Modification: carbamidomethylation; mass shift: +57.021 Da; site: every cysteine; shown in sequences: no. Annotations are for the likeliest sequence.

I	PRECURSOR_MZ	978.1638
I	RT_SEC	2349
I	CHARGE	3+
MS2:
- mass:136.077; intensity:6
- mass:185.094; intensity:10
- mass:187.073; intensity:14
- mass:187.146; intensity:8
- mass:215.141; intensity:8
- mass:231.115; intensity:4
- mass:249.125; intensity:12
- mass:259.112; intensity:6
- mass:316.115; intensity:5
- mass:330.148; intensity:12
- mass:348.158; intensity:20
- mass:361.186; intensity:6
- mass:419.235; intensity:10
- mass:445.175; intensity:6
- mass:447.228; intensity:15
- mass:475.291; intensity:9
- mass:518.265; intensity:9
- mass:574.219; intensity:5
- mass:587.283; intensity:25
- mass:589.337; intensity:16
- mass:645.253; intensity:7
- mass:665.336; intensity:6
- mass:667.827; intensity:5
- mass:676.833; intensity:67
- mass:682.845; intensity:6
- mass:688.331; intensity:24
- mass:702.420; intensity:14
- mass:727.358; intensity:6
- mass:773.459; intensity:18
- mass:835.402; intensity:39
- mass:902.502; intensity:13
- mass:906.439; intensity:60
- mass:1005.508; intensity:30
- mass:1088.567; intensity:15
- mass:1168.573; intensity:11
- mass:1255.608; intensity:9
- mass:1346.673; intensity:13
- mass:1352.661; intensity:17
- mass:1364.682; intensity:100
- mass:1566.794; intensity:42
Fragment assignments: 361.186 [y3 +GER], 587.283 [y5 +PE], 688.331 [y6 +T], 835.402 [y7 +F], 906.439 [y8 +A], 1005.508 [y9 +V], 1168.573 [y10 +Y], 1255.608 [y11 +S], 1352.661 [y12 +P], 676.833 [y12^2], 727.358 [y13^2 +T], 1566.794 [y14 +I], 667.827 [y12-H2O^2], 185.094 [int. PS], 187.073 [int. EG], 187.146 [int. IT-CO], 215.141 [int. IT], 231.115 [int. FT-H2O], 249.125 [int. FT], 316.115 [int. EGE], 330.148 [int. PSY-H2O], 348.158 [int. PSY], 419.235 [int. VAFT], 447.228 [int. PSYV], 518.265 [int. PSYVA], 665.336 [int. PSYVAF], 136.077 [immonium Y]
Interpretation: RVEIIANDQGNRITPSYVAFTPEGER
How sure: fairly high
Other contenders: none
Mods: none | Elemental formula: C127H202N38O42 | Monoisotopic mass: 2931.4839 Da | Residues whose order the peaks leave open: R1-R12, P22-E23, G24-R26

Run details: The sample under study is from Homo sapiens. Acquired with HCD fragmentation.